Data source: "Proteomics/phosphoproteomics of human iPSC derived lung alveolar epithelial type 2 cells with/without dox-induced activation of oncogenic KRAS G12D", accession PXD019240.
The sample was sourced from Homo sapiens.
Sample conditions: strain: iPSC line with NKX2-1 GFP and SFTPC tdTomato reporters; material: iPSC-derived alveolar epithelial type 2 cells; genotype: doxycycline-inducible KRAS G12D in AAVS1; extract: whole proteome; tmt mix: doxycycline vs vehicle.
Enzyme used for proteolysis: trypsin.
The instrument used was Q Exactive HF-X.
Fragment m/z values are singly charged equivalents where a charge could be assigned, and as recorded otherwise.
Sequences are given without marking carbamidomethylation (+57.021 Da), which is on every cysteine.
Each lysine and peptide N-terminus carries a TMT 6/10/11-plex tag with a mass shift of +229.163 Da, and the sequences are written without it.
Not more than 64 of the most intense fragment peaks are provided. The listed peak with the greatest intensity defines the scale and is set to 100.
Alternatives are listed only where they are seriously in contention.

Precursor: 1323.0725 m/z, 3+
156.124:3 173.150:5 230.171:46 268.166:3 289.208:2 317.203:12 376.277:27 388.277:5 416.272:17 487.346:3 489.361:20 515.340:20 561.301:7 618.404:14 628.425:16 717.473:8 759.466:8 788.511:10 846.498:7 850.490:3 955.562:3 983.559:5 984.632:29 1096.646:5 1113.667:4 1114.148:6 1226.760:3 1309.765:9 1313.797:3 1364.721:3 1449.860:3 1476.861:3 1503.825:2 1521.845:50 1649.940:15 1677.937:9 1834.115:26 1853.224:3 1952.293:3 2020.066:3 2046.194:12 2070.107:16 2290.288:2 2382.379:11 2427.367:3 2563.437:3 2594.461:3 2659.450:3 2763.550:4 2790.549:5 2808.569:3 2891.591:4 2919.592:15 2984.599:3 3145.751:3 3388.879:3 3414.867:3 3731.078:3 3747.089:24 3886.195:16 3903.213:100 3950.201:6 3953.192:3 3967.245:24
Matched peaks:
376.277	y1 +K
489.361	y2 +L
618.404	y3 +E
717.473	y4 +V
788.511	y5 +A
984.632	y7 +PV
1113.667	y8 +E
1226.760	y9 +L
1313.797	y10 +S
1476.861	y11 +Y
1834.115	y12 +K
2046.194	y14 +PD
2290.288	y16 +PM(ox)
317.203	b1 +S
416.272	b2 +V
515.340	b3 +V
628.425	b4 +L
759.466	b5 +M
846.498	b6 +S
983.559	b7 +H
1096.646	b8 +L
1309.765	b10 +GR
1521.845	b12 +PD
1677.937	b14 +GV
2382.379	y18-64
2594.461	y20-64
3388.879	y27-64
1503.825	b12-18
2070.107	b18-64
2427.367	b19-64
2790.549	b22-64
2919.592	b23-64
3414.867	b28-64
289.208	a1
388.277	a2
487.346	a3
955.562	a7
1649.940	a14
268.166	int. PVA
230.171	intact tag
Candidates, best first:
  SVVLMSHLGRPDGVPM(ox)PDKYSLEPVAVELK	0.99
Precursor mass error: +0.6 ppm; Bond coverage: 23 of 29; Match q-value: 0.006; Precursor neutral mass: 3966.196 Da; Order taken from the database: G9-R10, P11-D12, G13-V14, P15-M16, P17-D18, P24-V25